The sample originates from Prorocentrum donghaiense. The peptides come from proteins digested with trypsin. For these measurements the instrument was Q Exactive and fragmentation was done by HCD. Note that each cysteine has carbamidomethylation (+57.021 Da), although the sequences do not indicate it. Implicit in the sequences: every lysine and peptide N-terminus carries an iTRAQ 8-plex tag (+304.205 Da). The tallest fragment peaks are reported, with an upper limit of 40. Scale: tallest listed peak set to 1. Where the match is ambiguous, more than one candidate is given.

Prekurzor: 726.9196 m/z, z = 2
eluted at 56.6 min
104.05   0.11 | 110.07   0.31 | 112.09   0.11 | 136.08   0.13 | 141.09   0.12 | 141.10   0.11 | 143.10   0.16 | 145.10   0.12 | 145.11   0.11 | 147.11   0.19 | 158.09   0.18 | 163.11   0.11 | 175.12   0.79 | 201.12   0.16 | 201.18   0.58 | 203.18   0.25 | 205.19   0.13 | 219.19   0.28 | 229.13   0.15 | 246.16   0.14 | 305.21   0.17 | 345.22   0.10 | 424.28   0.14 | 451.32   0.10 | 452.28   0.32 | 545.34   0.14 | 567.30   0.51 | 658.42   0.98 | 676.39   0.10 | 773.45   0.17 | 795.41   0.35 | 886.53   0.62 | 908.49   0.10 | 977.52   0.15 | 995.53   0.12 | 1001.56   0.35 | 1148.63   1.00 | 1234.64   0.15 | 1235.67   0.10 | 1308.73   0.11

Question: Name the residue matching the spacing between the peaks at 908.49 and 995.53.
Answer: Taking the difference yields 87.04, in agreement with serine (S), residue mass 87.03.

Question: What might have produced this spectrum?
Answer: FDLDLSLVAR, probability 99%

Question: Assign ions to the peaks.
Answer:
175.12	y1
246.16	y2
345.22	y3
545.34	y5
658.42	y6
773.45	y7
886.53	y8
1001.56	y9
452.28	b1
567.30	b2
795.41	b4
908.49	b5
995.53	b6
158.09	y1-NH3
229.13	y2-NH3
977.52	b6-H2O
424.28	a1
201.12	LS internal
112.09	immonium R-NH3

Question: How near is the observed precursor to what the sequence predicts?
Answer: Calculated m/z 726.9218 implies an error of -3.1 ppm.

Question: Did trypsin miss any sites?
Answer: Zero.